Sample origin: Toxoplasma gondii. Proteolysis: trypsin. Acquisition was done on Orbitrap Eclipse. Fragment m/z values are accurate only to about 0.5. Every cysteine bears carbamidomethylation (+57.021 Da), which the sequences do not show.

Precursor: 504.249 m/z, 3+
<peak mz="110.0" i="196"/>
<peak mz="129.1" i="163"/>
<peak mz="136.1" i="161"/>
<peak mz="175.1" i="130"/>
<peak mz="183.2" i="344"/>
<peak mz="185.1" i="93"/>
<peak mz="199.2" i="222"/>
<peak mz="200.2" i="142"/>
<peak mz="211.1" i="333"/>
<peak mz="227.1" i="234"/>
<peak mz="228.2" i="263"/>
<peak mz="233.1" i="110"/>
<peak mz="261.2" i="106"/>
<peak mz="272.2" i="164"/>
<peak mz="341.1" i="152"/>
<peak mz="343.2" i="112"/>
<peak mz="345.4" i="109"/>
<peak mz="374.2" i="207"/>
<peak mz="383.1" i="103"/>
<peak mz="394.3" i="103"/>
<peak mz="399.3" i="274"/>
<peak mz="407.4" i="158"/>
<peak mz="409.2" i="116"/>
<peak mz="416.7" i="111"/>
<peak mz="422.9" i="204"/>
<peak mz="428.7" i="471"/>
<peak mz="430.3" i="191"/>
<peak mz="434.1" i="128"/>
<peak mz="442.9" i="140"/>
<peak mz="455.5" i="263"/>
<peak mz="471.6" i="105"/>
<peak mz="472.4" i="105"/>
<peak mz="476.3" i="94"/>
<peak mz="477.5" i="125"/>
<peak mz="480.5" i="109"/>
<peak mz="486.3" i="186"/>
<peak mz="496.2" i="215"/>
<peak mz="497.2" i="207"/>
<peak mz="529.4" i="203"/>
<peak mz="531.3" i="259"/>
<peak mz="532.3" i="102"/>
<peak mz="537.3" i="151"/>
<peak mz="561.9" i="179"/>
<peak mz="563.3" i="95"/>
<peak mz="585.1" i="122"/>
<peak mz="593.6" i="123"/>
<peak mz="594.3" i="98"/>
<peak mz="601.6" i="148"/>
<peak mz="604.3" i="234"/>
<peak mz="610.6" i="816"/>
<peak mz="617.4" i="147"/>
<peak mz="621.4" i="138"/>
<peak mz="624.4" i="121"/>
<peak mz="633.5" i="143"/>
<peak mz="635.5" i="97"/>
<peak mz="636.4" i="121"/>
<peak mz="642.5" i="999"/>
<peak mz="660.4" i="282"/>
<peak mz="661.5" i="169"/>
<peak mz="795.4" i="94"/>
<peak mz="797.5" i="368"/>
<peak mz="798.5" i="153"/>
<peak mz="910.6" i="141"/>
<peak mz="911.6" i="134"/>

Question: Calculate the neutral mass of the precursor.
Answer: It is 1509.725 Da, since (m/z − 1.00728) × 3 gives that value.

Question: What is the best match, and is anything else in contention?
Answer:
  LNPEM[Oxidation]IHETSAPR [0.99]

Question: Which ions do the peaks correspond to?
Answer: 175.1 y1+ | 272.2 y2+ | 343.2 y3+ | 430.3 y4+ | 531.3 y5+ | 660.4 y6+ | 797.5 y7+ | 399.3 y7++ | 910.6 y8+ | 529.4 y9++ | 642.5 y11++ | 428.7 y11+++ | 228.2 b2+ | 211.1 b2-NH3+ | 585.1 b10++ or y10-H2O++ | 110.0 immonium H | 532.3 y5+ isotope | 798.5 y7+ isotope

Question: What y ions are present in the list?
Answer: y1, y2, y3, y4, y5, y6, y7, y8, y9 and y11.

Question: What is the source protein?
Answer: NAD/NADP octopine/nopaline dehydrogenase, alpha-helical domain-containing protein (TGME49_290200, A0A125YGZ5), residues 388 to 400.